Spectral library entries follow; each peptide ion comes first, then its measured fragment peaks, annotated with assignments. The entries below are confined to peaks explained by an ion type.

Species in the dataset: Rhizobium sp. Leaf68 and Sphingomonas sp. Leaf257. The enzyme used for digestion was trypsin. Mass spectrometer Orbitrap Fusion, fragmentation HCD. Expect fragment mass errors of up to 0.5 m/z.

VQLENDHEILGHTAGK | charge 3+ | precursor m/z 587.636
[767.55, 999] <y(14)^2>, [228.10, 352] <b(2)>, [758.56, 280] <y(14)-18^2>, [710.91, 200] <y(13)^2>
[211.08, 183] <b(2)-17>, [570.34, 177] <y(6)>, [646.44, 163] <y(12)^2>, [702.04, 155] <y(13)-18^2>
[683.42, 136] <y(7)>, [796.54, 128] <y(8)>, [376.17, 112] <y(4)>, [275.12, 89] <y(3)>
[531.74, 86] <y(10)^2>, [925.54, 85] <y(9)>, [204.16, 74] <y(2)>, [831.60, 57] <y(15)^2>
[1062.59, 46] <y(10)>, [513.44, 46] <y(5)>, [341.24, 45] <b(3)>, [129.11, 45] <y(1)-18>
[778.45, 34] <y(8)-18>, [147.12, 34] <y(1)>
Est. probability: 0.99

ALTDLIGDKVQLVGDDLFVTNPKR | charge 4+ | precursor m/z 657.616
[615.42, 999] <y(5)>, [157.11, 851] <y(1)-18 or a(2)>, [667.97, 756] <y(18)^3>, [714.47, 743] <y(6)>
[705.68, 741] <y(19)^3>, [861.55, 657] <y(7)>, [185.11, 599] <b(2)>, [631.52, 595] <y(11)^2>
[514.31, 508] <y(4) or b(5)>, [681.14, 494] <y(12)^2>, [400.31, 464] <y(3)>, [737.61, 296] <y(13)^2>
[616.48, 295] <y(5) isotope>, [1001.33, 288] <y(18)^2>, [862.57, 286] <y(7) isotope>, [431.41, 279] <y(7)^2>
[120.10, 274] <imm. F>, [715.45, 248] <y(6) isotope>, [801.68, 199] <y(14)^2>, [357.77, 198] <y(6)^2>
[383.20, 176] <b(4)-18 or y(3)-17>, [496.30, 173] <b(5)-18 or y(4)-18>, [851.23, 166] <y(15)^2>, [175.12, 153] <y(1)>
[545.46, 140] <y(9)^2>, [286.18, 117] <b(3)>, [1057.91, 116] <y(19)^2 or b(20)^2>, [818.71, 113] <b(16)-18^2 or b(23)^3>
[308.28, 107] <y(5)^2>, [373.25, 96] <a(4)>
Est. probability: 0.99

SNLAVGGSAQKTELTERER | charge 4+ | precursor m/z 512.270
[521.52, 999] <y(14)^3>, [781.36, 663] <y(14)^2>, [554.52, 550] <y(15)^3>, [202.08, 411] <b(2)>
[831.11, 203] <y(15)^2>, [502.43, 154] <y(13)^3>, [581.54, 137] <y(9)^2>, [157.07, 135] <y(1)-18>
[681.14, 126] <y(11)^2>, [645.42, 123] <y(10)^2>, [185.11, 123] <b(2)-17>, [752.88, 121] <y(13)^2>
[517.41, 116] <y(8)^2>, [578.23, 107] <y(16)^3>, [315.16, 102] <b(3)>, [483.42, 96] <y(12)^3>
[454.46, 94] <y(11)^3>, [402.36, 90] <y(6)^2>, [724.58, 85] <y(12)^2>, [369.16, 74] <b(4)-17>
[866.67, 68] <y(16)^2>, [175.11, 61] <y(1)>, [386.31, 33] <b(4)>, [174.10, 28] <a(2)>
Est. probability: 0.99

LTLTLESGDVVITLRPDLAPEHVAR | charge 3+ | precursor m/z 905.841
[1023.26, 999] <y(19)^2>, [1087.83, 692] <y(20)^2>, [979.79, 561] <y(18)^2>, [893.77, 297] <y(16)^2>
[215.17, 277] <b(2)>, [411.29, 259] <b(4)-18>, [310.23, 235] <b(3)-18>, [844.26, 216] <y(15)^2>
[187.16, 205] <a(2)>, [794.66, 179] <y(14)^2>, [197.21, 171] <b(2)-18>, [1078.79, 160] <y(20)-18^2>
[738.15, 158] <y(13)^2>, [429.27, 142] <b(4)>, [951.20, 127] <y(17)^2>, [892.57, 111] <y(8)>
[1144.33, 71] <y(21)^2>, [631.01, 66] <y(11)^2>, [1194.88, 62] <y(22)^2>, [482.34, 54] <y(4)>
[412.23, 50] <b(4)-18 isotope>, [542.38, 41] <b(5)>, [687.40, 32] <y(12)^2>, [1104.62, 26] <y(10)>
[430.26, 25] <b(4) isotope>, [740.37, 23] <b(7)-18>
Est. probability: 0.99

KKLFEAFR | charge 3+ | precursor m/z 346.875
[120.27, 999] <imm. F>, [393.27, 520] <y(3)>, [175.19, 453] <y(1)>, [322.24, 384] <y(2)>
[129.20, 210] <b(2)^2>, [504.27, 189] <y(4)-18>, [522.29, 170] <y(4)>, [305.22, 144] <y(2)-17>
[158.15, 137] <y(1)-17>, [394.23, 123] <y(3) isotope>, [669.37, 67] <y(5)>, [353.26, 65] <b(3)-17>
[259.22, 62] <b(4)^2>, [523.28, 48] <y(4) isotope>, [335.35, 47] <y(5)^2>, [376.23, 44] <y(3)-17>
[782.44, 32] <y(6)>, [670.36, 31] <y(5) isotope>
Est. probability: 0.99

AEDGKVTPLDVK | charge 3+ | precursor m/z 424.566
[129.07, 999] <y(1)-18>, [173.06, 922] <a(2)>, [246.17, 754] <y(2)>, [571.37, 537] <y(5)>
[147.10, 507] <y(1)>, [201.09, 360] <b(2)>, [672.39, 321] <y(6)>, [771.54, 229] <y(7)>
[501.26, 199] <b(5)>, [361.14, 171] <y(3)>, [183.12, 160] <b(2)-18>, [286.25, 158] <y(5)^2>
[228.17, 138] <y(2)-18>, [483.24, 130] <b(5)-18>, [572.43, 127] <y(5) isotope>, [536.23, 98] <y(10)^2>
[673.37, 96] <y(6) isotope>, [654.36, 92] <y(6)-18>, [474.24, 85] <y(4)>, [772.48, 80] <y(7) isotope>
[473.24, 62] <a(5)>, [478.77, 62] <y(9)^2>, [469.89, 57] <y(9)-18^2>, [484.33, 55] <b(5)-18 isotope>
Est. probability: 0.99